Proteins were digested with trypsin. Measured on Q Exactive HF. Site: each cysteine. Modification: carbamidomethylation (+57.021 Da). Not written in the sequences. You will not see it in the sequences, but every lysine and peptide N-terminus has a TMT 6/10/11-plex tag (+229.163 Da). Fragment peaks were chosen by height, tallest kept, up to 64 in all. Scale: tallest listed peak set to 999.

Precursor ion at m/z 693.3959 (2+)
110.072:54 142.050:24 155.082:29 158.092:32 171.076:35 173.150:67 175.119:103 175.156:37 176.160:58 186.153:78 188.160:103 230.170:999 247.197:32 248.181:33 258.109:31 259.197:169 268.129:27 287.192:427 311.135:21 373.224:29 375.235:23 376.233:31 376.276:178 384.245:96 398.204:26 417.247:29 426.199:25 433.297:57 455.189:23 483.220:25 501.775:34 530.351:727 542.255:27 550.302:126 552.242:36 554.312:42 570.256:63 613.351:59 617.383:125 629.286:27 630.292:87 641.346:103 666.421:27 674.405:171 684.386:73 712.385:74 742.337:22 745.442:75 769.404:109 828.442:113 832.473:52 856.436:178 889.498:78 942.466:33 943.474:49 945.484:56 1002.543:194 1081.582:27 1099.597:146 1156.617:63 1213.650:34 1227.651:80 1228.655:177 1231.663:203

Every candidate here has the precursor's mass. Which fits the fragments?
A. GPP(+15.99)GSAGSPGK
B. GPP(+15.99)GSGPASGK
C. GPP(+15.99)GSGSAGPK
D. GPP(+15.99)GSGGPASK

GPP(+15.99)GSAGSPGK, choice A. Series b and y, matched ions: 20 for A, 14 for B, 15 for C and 13 for D.

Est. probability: 0.90
Peaks accounted for:
  155.08 internal-PG
  171.08 internal-P(+15.99)G
  230.17 cleaved tag
  258.11 internal-P(+15.99)GS
  259.20 a1
  268.13 internal-PP(+15.99)G
  287.19 b1
  373.22 y6++
  376.28 y1
  384.25 b2
  426.20 internal-PP(+15.99)GSA
  433.30 y2
  483.22 internal-PP(+15.99)GSAG
  501.78 y9++
  530.35 y3
  550.30 y10++
  554.31 b4
  613.35 a5
  617.38 y4
  641.35 b5
  674.41 y5
  684.39 precursor-H2O++
  712.39 b6
  745.44 y6
  769.40 b7
  828.44 a8
  832.47 y7
  856.44 b8
  889.50 y8
  1002.54 y9
  1081.58 y10-H2O
  1099.60 y10